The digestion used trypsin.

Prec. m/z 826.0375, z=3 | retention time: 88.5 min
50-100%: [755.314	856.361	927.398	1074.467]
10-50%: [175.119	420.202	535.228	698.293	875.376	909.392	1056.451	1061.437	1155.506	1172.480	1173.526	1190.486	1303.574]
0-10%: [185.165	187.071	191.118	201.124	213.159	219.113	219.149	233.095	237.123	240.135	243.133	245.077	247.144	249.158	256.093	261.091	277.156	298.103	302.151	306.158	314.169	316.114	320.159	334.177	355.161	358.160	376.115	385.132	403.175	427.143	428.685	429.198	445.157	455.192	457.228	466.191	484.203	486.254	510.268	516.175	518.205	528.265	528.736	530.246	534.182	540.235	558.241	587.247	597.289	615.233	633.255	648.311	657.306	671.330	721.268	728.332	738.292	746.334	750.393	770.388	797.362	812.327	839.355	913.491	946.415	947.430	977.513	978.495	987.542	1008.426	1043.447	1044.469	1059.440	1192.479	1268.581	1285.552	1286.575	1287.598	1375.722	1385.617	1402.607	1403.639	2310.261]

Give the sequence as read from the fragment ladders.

The precursor at m/z 826.0375, charge 3+, has a neutral mass of 2475.091 Da.

y ladder, starting at 19.018 for water plus a proton, read from the C-terminus:
y1 175.119: +156.101 = R
y2 306.158: +131.039 = M
y3 420.202: +114.044 = N
y4 535.228: +115.026 = D
y5 698.293: +163.065 = Y
y6 755.314: +57.021 = G
y7 856.361: +101.047 = T
y8 927.398: +71.037 = A
y9 1074.467: +147.069 = F
y10 1173.526: +99.059 = V
Intact peptide (MH+) less the final y ion: 1302.57 = an unread stretch

b ladder (N-terminus first), start = proton (1.007):
b2 261.091: +260.084 = tentatively E + M, order unknown
b3 376.115: +115.024 = D
b5 534.182: +158.067 = tentatively A + S, or G + T, order unknown
b6 633.255: +99.073 = V
b7 746.334: +113.079 = L/I
b8 875.376: +129.042 = E
b9 946.415: +71.039 = A
b10 1061.437: +115.022 = D
b11 1190.486: +129.049 = E
b12 1303.574: +113.088 = L/I

What the steps support is {260.084}D{158.067}VLEADELVFATGYDNMR; they leave the rest open. Any L could be I.

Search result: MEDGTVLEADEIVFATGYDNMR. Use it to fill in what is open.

260.084 Da is ME, whose residues add up to 260.083.
158.067 Da is GT, whose residues add up to 158.069.
The peptide's calculated mass is 2475.093 Da.

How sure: near certain
Fragment ions: 1074.467 = y9, 856.361 = y7, 755.314 = y6, 927.398 = y8, 1190.486 = b11, 1173.526 = y10, 698.293 = y5, 420.202 = y3, 1056.451 = y9-18, 1303.574 = b12, 1155.506 = y10-18, 1061.437 = b10, 909.392 = y8-18, 1172.480 = b11-18, 535.228 = y4, 175.119 = y1, 875.376 = b8, 633.255 = b6, 615.233 = b6-18, 728.332 = b7-18, 245.077 = internal ED, 316.114 = internal EAD, 746.334 = b7, 429.198 = internal LEAD, 1285.552 = b12-18, 233.095 = a2, 219.113 = internal FA, 261.091 = b2, 219.149 = internal VF-28, 247.144 = internal VF, 191.118 = internal FA-28, 187.071 = internal AD, 1043.447 = b10-18, 516.175 = b5-18, 376.115 = b3, 306.158 = y2, 534.182 = b5, 243.133 = internal LE, 358.160 = internal DEI, 445.157 = internal EADE, 185.165 = internal VL-28, 946.415 = b9, 298.103 = internal EAD-18, 302.151 = internal FAT-18, 455.192 = y8-18^2+, 314.169 = internal LEA, 738.292 = y6-17, 428.685 = y7^2+, 518.205 = y4-17, 528.736 = y9-18^2+, 213.159 = internal VL, 320.159 = internal FAT, 457.228 = internal DEIV, 201.124 = internal TV, 403.175 = y3-17